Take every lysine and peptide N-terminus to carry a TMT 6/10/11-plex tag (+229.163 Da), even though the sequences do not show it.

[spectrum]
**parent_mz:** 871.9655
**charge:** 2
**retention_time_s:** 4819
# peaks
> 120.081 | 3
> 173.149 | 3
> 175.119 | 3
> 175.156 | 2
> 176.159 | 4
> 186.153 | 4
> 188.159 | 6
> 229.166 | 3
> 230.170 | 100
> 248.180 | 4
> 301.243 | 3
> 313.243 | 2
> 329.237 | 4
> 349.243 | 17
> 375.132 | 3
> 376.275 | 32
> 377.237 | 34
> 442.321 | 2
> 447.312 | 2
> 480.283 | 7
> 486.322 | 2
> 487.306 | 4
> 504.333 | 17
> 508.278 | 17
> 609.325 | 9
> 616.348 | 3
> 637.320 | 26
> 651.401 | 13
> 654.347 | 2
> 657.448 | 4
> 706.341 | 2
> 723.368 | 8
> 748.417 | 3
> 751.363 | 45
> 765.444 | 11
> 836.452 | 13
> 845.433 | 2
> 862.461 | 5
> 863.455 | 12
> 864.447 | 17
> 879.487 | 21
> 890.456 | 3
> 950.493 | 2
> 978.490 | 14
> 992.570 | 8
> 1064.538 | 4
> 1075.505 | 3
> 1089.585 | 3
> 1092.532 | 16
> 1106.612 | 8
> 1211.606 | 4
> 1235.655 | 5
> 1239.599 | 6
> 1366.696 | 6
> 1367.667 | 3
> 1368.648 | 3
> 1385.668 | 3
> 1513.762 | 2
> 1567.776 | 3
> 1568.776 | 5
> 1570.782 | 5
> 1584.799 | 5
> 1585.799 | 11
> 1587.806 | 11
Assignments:
376.275	y1 +K
504.333	y2 +Q
651.401	y3 +F
765.444	y4 +N
879.487	y5 +N
992.570	y6 +I
1106.612	y7 +N
1235.655	y8 +E
1366.696	y9 +M
377.237	b1 +F
508.278	b2 +M
637.320	b3 +E
751.363	b4 +N
864.447	b5 +I
978.490	b6 +N
1092.532	b7 +N
1239.599	b8 +F
1367.667	b9 +Q
486.322	y2-H2O
487.306	y2-NH3
748.417	y4-NH3
862.461	y5-NH3
1089.585	y7-NH3
1075.505	b7-NH3
349.243	a1
480.283	a2
609.325	a3
723.368	a4
836.452	a5
950.493	a6
1064.538	a7
1211.606	a8
863.455	precursor-NH3 2+
375.132	int MEN
120.081	imm F
230.170	cleaved tag
Candidates:
- FMENINNFQK, probability 99%
Modifications: only the fixed ones | Theoretical neutral mass: 1741.9227 Da | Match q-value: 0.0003 | Protein: Muscle-specific protein 20 (Mp20, P14318) | Position in protein: 75-84 | Species: Drosophila melanogaster | Precursor neutral mass: 1741.916 Da

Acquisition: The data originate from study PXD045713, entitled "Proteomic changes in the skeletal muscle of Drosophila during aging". The sample originates from Drosophila melanogaster. For digestion, trypsin was used. Instrument: Orbitrap Fusion (fragmentation by HCD).